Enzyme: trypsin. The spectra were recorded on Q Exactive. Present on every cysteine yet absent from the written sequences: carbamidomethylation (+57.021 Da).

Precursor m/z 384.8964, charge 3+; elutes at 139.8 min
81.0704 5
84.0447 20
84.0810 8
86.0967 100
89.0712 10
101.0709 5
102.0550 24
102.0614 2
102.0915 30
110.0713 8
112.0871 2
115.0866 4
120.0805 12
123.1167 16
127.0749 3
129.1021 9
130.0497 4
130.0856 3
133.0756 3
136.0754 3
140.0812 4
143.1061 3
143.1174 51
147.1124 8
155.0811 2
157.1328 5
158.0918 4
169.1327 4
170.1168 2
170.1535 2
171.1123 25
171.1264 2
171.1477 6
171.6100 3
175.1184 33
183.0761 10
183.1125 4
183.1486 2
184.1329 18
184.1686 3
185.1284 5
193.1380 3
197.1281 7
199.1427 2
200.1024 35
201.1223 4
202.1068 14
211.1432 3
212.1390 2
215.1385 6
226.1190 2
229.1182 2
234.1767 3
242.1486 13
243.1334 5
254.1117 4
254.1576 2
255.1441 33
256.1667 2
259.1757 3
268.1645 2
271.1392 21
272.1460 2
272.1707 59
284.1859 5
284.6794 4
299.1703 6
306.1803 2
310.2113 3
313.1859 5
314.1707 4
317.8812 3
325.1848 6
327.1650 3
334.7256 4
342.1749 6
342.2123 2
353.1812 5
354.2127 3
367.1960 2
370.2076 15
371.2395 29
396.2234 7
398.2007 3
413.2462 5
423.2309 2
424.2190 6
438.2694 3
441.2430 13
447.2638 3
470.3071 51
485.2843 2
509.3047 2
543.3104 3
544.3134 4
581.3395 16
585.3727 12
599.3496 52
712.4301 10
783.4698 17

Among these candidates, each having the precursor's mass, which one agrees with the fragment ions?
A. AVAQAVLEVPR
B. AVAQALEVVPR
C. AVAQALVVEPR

Option B, AVAQALEVVPR.

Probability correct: 99%
Identified fragments:
| m/z | ion |
|---|---|
| 175.1184 | y1+ |
| 272.1707 | y2+ |
| 371.2395 | y3+ |
| 470.3071 | y4+ |
| 599.3496 | y5+ |
| 712.4301 | y6+ |
| 783.4698 | y7+ |
| 171.1123 | b2+ |
| 242.1486 | b3+ |
| 370.2076 | b4+ |
| 441.2430 | b5+ |
| 158.0918 | y1-NH3+ |
| 255.1441 | y2-NH3+ |
| 354.2127 | y3-NH3+ |
| 581.3395 | y5-H2O+ |
| 447.2638 | y8-H2O++ |
| 353.1812 | b4-NH3+ |
| 423.2309 | b5-H2O+ |
| 424.2190 | b5-NH3+ |
| 143.1174 | a2+ |
| 342.2123 | a4+ |
| 413.2462 | a5+ |
| 157.1328 | int(AL-CO) |
| 169.1327 | int(VP-CO) |
| 171.1477 | int(VV-CO) |
| 185.1284 | int(AL) |
| 197.1281 | int(VP) |
| 199.1427 | int(VV) |
| 200.1024 | int(AQ) |
| 201.1223 | int(EV-CO) |
| 215.1385 | int(LE-CO) |
| 229.1182 | int(EV) |
| 243.1334 | int(LE) |
| 271.1392 | int(AQA) |
| 299.1703 | int(VAQ) |
| 313.1859 | int(QAL) |
| 314.1707 | int(ALE) |
| 84.0447 | E-H2O immonium |
| 86.0967 | L/I immonium |
| 101.0709 | Q immonium |
| 102.0550 | E immonium |
| 112.0871 | R-NH3 immonium |